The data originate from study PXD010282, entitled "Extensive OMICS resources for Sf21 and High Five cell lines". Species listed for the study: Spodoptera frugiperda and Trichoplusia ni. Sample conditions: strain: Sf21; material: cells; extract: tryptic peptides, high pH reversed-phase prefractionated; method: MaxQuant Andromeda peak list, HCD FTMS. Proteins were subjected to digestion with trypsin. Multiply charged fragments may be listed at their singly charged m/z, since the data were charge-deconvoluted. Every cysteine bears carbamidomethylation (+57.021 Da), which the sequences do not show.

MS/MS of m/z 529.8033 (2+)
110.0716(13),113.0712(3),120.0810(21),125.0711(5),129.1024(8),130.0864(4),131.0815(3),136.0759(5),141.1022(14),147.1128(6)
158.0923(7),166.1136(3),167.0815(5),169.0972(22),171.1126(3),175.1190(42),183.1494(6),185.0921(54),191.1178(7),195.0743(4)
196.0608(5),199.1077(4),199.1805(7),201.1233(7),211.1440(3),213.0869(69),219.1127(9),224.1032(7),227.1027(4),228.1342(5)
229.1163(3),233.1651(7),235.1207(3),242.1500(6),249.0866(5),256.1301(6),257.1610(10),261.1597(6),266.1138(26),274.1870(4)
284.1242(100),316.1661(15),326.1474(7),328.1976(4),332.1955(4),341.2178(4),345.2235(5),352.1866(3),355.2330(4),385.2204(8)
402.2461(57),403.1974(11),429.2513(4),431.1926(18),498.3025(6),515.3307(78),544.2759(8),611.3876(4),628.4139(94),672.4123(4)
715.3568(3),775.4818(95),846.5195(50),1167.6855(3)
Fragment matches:
- 175.1190: y1 +R
- 274.1870: y2 +V
- 345.2235: y3 +A
- 402.2461: y4 +G
- 515.3307: y5 +L
- 628.4139: y6 +L
- 775.4818: y7 +F
- 846.5195: y8 +A
- 213.0869: b2 +DP
- 284.1242: b3 +A
- 431.1926: b4 +F
- 544.2759: b5 +L
- 158.0923: y1-NH3
- 257.1610: y2-NH3
- 328.1976: y3-NH3
- 385.2204: y4-NH3
- 498.3025: y5-NH3
- 611.3876: y6-NH3
- 195.0743: b2-H2O
- 266.1138: b3-H2O
- 185.0921: a2
- 256.1301: a3
- 403.1974: a4
- 141.1022: internal-PA-CO
- 169.0972: internal-PA
- 171.1126: internal-LG
- 191.1178: internal-AF-CO
- 219.1127: internal-AF
- 228.1342: internal-GAV
- 233.1651: internal-FL-CO
- 242.1500: internal-LGA
- 261.1597: internal-FL
- 316.1661: internal-PAF
- 332.1955: internal-AFL
- 341.2178: internal-LGAV
- 355.2330: internal-LLGA
- 429.2513: internal-PAFL
- 120.0810: immonium F
Putative peptide: DPAFLLGAVR - 0.99
Modifications: none | Molecular formula: C49H79N13O13 | Theoretical neutral mass: 1057.5920 Da | Mass error: +0.0 ppm | Share of listed intensity explained: 87% | Cleavages seen: 8 of 9 | Observed mass: 1057.592 Da | Residues whose order the peaks leave open: D1-P2